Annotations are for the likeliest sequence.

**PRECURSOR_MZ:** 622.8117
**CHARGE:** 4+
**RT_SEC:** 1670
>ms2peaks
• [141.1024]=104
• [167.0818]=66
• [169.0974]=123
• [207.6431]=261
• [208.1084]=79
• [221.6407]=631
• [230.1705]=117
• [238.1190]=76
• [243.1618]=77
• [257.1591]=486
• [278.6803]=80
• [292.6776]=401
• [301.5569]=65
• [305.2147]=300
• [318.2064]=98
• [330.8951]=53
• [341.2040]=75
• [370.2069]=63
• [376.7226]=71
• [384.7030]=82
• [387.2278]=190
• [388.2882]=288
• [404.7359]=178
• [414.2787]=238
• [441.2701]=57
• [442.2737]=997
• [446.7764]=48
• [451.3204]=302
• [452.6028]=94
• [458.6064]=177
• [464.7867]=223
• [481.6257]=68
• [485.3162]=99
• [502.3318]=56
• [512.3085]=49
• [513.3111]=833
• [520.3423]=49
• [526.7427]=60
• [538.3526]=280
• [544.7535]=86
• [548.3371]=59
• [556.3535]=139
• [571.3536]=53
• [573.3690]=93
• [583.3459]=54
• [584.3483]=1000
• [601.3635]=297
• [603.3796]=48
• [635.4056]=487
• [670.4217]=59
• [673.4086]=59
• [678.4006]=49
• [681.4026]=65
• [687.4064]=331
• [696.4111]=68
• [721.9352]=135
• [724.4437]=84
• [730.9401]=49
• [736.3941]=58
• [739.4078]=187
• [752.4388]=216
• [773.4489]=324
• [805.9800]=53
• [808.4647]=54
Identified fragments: 451.32 (y1 +K(tmtpro)), 538.35 (y2 +S), 635.41 (y3 +P), 318.21 (y3 2+), 442.27 (b1 +(tmtpro)-H), 221.64 (b1 2+), 513.31 (b2 +A), 257.16 (b2 2+), 584.35 (b3 +A), 292.68 (b3 2+), 681.40 (b4 +P), 341.20 (b4 2+), 752.44 (b5 +A), 376.72 (b5 2+), 520.34 (y2-H2O), 414.28 (a1), 485.32 (a2), 556.35 (a3), 724.44 (a5), 141.10 (int(AP-CO)), 169.10 (int(AP)), 305.21 (whole tag)
First choice: (tmtpro)-HAAPAPS(ph)AK(tmtpro)S(ph)S(ph)PSK(tmtpro)
Posterior probability: 95%
Runners-up: none in contention
Chemical formula: C81[13C]21H172N21[15N]6O37P3
Calculated mass: 2487.2147 Da
Precursor mass error: +1.2 ppm
Intensity explained: 60%
Bonds covered: 8 of 13
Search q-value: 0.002
Source protein: Dihydropyrimidinase-related protein 1 (Crmp1, P97427)
Precursor neutral mass: 2487.218 Da
Residues the ladder does not order: P6-S11

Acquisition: The sample was sourced from Mus musculus. enzyme=trypsin. The instrument in this experiment was Q Exactive HF; ions were fragmented by HCD.